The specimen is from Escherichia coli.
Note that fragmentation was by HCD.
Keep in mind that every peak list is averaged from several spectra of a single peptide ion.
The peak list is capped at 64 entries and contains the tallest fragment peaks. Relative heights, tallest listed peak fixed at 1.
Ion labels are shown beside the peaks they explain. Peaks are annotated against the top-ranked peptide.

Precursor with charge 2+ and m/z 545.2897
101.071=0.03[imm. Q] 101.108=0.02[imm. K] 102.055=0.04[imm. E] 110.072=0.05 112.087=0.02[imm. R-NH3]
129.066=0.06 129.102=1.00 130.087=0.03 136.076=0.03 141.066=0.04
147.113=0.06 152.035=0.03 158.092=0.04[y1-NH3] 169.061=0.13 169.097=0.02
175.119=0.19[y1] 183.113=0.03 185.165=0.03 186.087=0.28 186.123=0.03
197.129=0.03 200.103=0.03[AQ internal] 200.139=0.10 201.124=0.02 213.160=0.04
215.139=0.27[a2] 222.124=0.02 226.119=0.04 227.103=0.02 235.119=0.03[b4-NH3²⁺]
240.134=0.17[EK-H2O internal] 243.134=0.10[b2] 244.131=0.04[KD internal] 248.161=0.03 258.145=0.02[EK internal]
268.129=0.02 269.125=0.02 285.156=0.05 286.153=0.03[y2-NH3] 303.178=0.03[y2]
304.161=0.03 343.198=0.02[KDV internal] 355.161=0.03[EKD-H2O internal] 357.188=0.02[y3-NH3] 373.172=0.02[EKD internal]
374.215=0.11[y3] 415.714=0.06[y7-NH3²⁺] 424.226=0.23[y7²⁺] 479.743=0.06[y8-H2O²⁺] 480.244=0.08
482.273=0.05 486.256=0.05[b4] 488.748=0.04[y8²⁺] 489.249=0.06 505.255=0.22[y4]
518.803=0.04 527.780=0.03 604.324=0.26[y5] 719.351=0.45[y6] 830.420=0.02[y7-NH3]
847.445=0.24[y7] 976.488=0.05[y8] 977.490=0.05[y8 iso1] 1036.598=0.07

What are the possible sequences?
1. LEKDVMAQR, 99%

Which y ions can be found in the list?
y1, y2, y3, y4, y5, y6, y7 and y8.